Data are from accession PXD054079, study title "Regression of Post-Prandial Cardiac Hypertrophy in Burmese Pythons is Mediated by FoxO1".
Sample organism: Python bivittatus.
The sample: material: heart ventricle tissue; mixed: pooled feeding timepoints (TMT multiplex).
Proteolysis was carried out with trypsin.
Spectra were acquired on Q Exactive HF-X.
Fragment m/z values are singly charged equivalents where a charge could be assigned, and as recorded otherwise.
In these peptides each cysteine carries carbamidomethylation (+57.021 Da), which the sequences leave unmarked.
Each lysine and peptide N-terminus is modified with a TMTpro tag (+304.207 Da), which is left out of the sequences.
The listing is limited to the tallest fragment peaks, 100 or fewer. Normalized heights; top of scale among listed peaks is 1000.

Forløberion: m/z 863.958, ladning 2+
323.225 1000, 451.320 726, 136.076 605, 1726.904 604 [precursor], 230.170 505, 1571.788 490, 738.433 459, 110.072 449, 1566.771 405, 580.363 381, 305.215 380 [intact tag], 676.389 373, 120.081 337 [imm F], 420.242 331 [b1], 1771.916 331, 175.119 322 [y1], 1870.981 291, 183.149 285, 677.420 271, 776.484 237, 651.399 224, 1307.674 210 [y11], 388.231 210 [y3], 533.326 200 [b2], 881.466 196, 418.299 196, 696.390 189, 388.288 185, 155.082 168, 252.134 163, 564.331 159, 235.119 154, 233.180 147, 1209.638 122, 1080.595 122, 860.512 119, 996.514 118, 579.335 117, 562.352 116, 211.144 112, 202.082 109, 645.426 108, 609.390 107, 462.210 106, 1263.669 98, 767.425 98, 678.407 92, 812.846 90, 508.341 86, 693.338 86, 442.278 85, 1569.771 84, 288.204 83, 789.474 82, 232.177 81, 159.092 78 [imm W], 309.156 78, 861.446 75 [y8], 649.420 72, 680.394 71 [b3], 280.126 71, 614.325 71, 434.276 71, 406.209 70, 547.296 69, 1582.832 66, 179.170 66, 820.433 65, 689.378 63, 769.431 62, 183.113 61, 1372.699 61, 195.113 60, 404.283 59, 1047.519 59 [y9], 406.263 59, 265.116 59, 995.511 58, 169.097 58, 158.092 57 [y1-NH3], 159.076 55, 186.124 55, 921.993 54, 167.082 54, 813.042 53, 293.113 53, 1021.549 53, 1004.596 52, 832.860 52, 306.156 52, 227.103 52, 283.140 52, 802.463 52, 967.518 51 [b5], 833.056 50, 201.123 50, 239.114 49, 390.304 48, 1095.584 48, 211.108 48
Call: DLFWTVTGDNVR - 90%
Calculated mass: 1725.9011 Da
Intensity explained: 19%
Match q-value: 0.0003
Source protein: Bardet-Biedl syndrome 2 protein homolog (BBS2, A0A9F3QRY9)
Observed mass: 1725.901 Da
Residues the ladder does not order: V6-D9, N10-V11